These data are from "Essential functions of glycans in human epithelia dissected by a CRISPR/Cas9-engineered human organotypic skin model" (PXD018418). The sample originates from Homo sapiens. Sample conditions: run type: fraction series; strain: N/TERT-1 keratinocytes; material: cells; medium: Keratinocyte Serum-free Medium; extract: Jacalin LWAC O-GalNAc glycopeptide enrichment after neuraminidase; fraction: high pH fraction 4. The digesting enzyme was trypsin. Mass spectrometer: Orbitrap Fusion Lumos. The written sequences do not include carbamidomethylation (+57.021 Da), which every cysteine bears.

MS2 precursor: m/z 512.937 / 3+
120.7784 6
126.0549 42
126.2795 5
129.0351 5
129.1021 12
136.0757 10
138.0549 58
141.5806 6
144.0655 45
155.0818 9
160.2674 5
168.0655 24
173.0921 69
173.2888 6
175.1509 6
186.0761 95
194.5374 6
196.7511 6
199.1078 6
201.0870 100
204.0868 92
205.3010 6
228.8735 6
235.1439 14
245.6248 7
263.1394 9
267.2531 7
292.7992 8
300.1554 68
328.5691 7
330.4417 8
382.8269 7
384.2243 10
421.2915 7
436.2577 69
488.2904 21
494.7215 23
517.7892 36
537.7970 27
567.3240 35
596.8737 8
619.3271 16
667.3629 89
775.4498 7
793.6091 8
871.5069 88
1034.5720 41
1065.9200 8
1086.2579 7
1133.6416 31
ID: no reliable match